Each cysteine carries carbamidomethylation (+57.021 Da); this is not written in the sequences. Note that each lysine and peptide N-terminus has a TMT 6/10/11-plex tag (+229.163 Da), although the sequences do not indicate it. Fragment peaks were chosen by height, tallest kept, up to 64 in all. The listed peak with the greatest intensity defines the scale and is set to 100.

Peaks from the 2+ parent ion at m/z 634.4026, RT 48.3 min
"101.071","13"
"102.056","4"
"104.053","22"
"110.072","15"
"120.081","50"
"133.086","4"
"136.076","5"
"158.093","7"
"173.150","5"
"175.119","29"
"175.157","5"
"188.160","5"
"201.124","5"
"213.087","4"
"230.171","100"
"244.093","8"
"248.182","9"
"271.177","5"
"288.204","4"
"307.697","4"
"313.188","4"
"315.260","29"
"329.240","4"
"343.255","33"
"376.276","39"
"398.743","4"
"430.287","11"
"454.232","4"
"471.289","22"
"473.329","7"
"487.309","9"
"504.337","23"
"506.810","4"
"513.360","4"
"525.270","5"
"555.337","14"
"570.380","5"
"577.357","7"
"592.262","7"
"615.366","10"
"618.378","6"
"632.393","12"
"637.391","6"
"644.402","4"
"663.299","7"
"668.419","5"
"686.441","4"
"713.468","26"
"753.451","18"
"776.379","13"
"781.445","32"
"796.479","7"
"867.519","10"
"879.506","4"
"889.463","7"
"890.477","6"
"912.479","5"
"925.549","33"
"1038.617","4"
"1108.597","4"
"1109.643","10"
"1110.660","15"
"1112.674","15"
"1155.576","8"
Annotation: y1 +R (175.12); y2 +L (288.20); y6 (713.47); y8 +PD (925.55); b1 +L (343.26); b3 +PD (555.34); b4 +L (668.42); b5 +Q (796.48); b6 +A (867.52); y1-NH3 (158.09); y2-NH3 (271.18); a1 (315.26); LQA internal (313.19); PDLQ internal (454.23); PDLQA internal (525.27); imm. Q (101.07); cleaved tag (230.17)
Suggested sequence: LPDLQAILR, high, 99%
Mods: only the fixed ones
Molecular formula: C55[13C]4H103N14[15N]O15
Theoretical neutral mass: 1266.7863 Da
Precursor error: +3.5 ppm
Share of listed intensity explained: 41%
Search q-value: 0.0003
From protein: NCK-interacting protein with SH3 domain (NCKIPSD, Q9NZQ3)
Residues: 680-688
Taxon: Homo sapiens
Order not fixed by the main ion series: P2-D3
Apparently also in the isolation window: SCDALLFMLNQK (3+, m/z 633.35): y1 (376.28); y2 (504.34); b3 (592.26); y3 (618.38); b4 (663.30); b5 (776.38); b6 (889.46)

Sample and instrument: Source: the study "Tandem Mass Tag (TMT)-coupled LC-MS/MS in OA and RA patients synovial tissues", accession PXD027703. The sample analysed here came from Homo sapiens. Sample conditions: run type: fraction series; material: synovial tissue; mixed groups: rheumatoid arthritis pools and osteoarthritis pools; extract: high pH reversed-phase peptide fraction. Proteolytic enzyme: trypsin. Measured on Q Exactive (HCD).